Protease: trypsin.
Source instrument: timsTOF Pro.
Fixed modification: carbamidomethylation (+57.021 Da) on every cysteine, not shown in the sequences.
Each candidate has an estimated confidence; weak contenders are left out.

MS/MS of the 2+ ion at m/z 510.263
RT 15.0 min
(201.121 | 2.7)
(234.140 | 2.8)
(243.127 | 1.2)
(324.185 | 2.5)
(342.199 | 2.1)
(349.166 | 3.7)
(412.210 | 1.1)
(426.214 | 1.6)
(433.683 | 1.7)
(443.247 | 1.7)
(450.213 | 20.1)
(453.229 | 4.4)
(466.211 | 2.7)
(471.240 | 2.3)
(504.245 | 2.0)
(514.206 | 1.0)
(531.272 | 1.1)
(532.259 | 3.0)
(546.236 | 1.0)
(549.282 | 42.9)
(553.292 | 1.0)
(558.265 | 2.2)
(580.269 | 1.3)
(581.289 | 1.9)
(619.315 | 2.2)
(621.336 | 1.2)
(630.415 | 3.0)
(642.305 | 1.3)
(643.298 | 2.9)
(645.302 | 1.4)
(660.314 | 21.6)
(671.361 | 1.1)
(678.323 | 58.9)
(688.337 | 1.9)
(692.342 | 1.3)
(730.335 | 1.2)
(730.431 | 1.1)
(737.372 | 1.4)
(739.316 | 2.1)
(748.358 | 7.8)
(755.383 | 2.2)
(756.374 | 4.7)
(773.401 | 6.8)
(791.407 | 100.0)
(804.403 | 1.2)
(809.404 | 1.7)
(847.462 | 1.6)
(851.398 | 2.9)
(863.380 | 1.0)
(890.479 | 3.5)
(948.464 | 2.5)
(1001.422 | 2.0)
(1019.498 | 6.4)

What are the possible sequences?
* EVLEVTDSK | confident

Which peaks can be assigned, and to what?
201.121: a2, 234.140: y2, 324.185: b3-H2O, 342.199: b3, 349.166: y3, 443.247: a4, 450.213: y4, 453.229: b4-H2O, 471.240: b4, 531.272: y5-H2O, 532.259: y5-NH3, 549.282: y5, 660.314: y6-H2O, 678.323: y6, 773.401: y7-H2O, 791.407: y7, 890.479: y8

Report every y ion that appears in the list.
y2, y3, y4, y5, y6, y7 and y8.

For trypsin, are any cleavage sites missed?
Missed cleavages: none.